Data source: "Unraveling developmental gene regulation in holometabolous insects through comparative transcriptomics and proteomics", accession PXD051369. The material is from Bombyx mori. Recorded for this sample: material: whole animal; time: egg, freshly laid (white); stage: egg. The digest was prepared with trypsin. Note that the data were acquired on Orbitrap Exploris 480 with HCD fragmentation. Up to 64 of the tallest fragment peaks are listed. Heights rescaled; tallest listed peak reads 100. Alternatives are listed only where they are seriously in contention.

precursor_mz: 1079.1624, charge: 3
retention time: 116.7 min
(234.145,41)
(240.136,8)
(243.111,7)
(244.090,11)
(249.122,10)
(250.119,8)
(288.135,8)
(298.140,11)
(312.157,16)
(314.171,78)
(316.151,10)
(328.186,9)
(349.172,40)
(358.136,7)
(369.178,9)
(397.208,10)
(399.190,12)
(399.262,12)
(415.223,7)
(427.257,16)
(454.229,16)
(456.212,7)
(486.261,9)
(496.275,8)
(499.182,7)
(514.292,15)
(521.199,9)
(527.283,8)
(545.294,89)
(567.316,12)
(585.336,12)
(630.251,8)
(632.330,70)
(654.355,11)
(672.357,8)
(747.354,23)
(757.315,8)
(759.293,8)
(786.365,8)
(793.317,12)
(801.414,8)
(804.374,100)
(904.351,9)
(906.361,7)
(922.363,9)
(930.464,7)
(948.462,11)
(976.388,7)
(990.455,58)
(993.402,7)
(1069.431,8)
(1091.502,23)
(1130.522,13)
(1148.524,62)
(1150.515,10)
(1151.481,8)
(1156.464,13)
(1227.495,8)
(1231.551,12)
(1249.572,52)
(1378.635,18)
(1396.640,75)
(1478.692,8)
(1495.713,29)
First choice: VVDLSASFEGSQDQNYVFTGTWGDSPVDSK
Reliability: high, 99%
Precursor error: +0.8 ppm; Bond coverage: 17 of 29; Source protein: Vitellogenin (A0A8R2M827)
Fragment matches:
* 234.145 = y2
* 349.172 = y3
* 545.294 = y5
* 632.330 = y6
* 747.354 = y7
* 804.374 = y8
* 990.455 = y9
* 1091.502 = y10
* 1148.524 = y11
* 1249.572 = y12
* 1396.640 = y13
* 1495.713 = y14
* 314.171 = b3
* 427.257 = b4
* 514.292 = b5
* 672.357 = b7
* 948.462 = b9
* 527.283 = y5-H2O
* 786.365 = y8-H2O
* 1130.522 = y11-H2O
* 1231.551 = y12-H2O
* 1378.635 = y13-H2O
* 1478.692 = y14-NH3
* 496.275 = b5-H2O
* 567.316 = b6-H2O
* 801.414 = b8-H2O
* 930.464 = b9-H2O
* 399.262 = a4
* 243.111 = internal QN
* 249.122 = internal FT
* 288.135 = internal TW
* 298.140 = internal DLS-H2O
* 312.157 = internal PVD
* 316.151 = internal DLS
* 328.186 = internal VDL
* 358.136 = internal DQN
* 399.190 = internal DSPV
* 415.223 = internal VDLS
* 521.199 = internal DQNY